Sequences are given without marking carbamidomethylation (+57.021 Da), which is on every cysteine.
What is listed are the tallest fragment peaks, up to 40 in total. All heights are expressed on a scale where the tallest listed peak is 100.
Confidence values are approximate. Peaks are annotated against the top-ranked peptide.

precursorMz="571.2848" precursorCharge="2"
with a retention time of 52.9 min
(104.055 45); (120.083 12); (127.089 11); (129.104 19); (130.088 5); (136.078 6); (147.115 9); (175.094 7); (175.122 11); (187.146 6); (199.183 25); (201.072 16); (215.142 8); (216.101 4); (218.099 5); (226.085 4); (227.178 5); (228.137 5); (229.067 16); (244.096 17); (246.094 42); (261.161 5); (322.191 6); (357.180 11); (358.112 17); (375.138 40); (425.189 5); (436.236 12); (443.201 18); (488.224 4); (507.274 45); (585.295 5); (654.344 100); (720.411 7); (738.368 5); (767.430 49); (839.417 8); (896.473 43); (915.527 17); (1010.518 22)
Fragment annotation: 104.055 = immonium M, 120.083 = immonium F, 175.122 = y1, 216.101 = internal NE-CO, 218.099 = a2, 226.085 = internal NE-H2O, 229.067 = b2-NH3, 244.096 = internal NE, 246.094 = b2, 261.161 = internal LF, 322.191 = y2, 357.180 = internal NEL, 358.112 = b3-NH3, 375.138 = b3, 436.236 = y3, 488.224 = b4, 507.274 = y4, 654.344 = y5, 767.430 = y6, 896.473 = y7, 1010.518 = y8
Leading candidate: MNELFANFR
ID confidence: 0.99
Mods: none
Formula: C51H76N14O14S
Mass error: +14.4 ppm
Intensity explained: 73%
Cleavages seen: 8 of 8
Observed mass: 1140.555 Da
Residues the ladder does not order: none

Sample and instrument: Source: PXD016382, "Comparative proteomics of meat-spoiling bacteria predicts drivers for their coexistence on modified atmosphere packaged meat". The sample: material: bacterial cells; medium: meat simulation medium; time: exponential growth phase. Digestion protease: trypsin. Instrument: Q Exactive HF-X (fragmentation by HCD).